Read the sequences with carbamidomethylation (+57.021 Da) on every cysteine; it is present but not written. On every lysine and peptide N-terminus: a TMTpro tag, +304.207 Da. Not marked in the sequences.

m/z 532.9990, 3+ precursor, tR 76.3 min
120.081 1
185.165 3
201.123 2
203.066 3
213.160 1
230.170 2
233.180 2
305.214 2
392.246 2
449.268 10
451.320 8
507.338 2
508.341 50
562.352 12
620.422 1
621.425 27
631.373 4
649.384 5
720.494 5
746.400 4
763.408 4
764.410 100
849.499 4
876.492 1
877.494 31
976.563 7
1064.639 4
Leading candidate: SGLSDIVLGK, confident, 99%
Modifications: only the fixed ones | Formula: C59[13C]14H127N13[15N]4O21 | Calculated monoisotopic mass: 1595.9744 Da | Error: +0.5 ppm | Bonds covered: 9 of 9 | From protein: Epidermal growth factor receptor substrate 15-like 1 (Eps15l1, A0A8I6A726) | Position in protein: 46-55 | Organism: Rattus norvegicus | Neutral mass: 1595.975 Da | Residues the ladder does not order: none
Explained peaks:
| m/z | ion |
|---|---|
| 185.165 | internal-IV-CO |
| 201.123 | internal-LS |
| 203.066 | internal-SD |
| 213.160 | internal-IV |
| 305.214 | tag ion |
| 392.246 | b1 |
| 449.268 | b2 |
| 451.320 | y1 |
| 508.341 | y2 |
| 562.352 | b3 |
| 621.425 | y3 |
| 631.373 | b4-H2O |
| 649.384 | b4 |
| 720.494 | y4 |
| 746.400 | b5-H2O |
| 764.410 | b5 |
| 849.499 | a6 |
| 877.494 | b6 |
| 976.563 | b7 |

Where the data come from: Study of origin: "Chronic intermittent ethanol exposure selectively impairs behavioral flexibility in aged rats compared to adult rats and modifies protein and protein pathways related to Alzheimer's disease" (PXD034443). The sample comes from Rattus norvegicus. The sample: material: hippocampus; time: aged (70 weeks old at start); tmt mix: ethanol gavage and water gavage rats; fraction: 11. Protein digestion was performed with trypsin. Spectra were acquired on Q Exactive HF.